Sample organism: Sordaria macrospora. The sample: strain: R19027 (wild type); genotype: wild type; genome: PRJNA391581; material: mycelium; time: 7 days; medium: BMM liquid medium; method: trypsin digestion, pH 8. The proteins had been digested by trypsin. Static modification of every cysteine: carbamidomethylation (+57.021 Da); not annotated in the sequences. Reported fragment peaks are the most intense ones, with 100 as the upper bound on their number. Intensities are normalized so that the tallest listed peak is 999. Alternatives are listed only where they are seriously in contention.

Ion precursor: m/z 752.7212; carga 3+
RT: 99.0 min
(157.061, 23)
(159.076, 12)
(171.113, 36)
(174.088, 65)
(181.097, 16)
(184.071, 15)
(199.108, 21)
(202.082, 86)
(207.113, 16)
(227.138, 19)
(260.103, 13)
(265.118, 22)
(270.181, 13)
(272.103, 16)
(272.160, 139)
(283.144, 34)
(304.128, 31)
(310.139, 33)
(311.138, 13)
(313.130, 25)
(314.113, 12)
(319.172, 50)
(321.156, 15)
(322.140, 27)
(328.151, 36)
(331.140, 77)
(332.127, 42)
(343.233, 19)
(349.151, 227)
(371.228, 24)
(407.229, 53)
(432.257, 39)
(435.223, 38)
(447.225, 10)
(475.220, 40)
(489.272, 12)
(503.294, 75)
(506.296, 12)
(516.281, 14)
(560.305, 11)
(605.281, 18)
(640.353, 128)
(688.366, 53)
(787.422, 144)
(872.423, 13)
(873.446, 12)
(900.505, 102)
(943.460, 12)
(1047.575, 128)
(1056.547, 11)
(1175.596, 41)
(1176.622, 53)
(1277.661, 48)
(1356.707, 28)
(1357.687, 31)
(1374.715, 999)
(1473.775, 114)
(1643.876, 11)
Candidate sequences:
* NSFYTGLVPTEFLFHAISGR: 99%
Theoretical neutral mass: 2255.1375 Da | Mass error: +1.9 ppm | Measured neutral mass: 2255.142 Da
Fragment assignments: 159.08 is internal-TG | 171.11 is internal-GL | 174.09 is a2 | 181.10 is internal-PT-H2O | 184.07 is b2-H2O | 199.11 is internal-PT | 202.08 is b2 | 265.12 is internal-YT | 270.18 is internal-GLV | 272.16 is internal-TGL | 283.14 is internal-FY-CO | 304.13 is internal-YTG-H2O | 310.14 is internal-PTE-H2O | 311.14 is internal-FY | 319.17 is y3 | 321.16 is a3 | 322.14 is internal-YTG | 328.15 is internal-PTE | 331.14 is b3-H2O | 332.13 is b3-NH3 | 349.15 is b3 | 371.23 is internal-TGLV | 432.26 is y4 | 435.22 is internal-YTGL | 475.22 is internal-PTEF | 503.29 is y5 | 640.35 is y6 | 787.42 is y7 | 900.51 is y8 | 1047.58 is y9 | 1176.62 is y10 | 1277.66 is y11 | 1356.71 is y12-H2O | 1357.69 is y12-NH3 | 1374.72 is y12 | 1473.78 is y13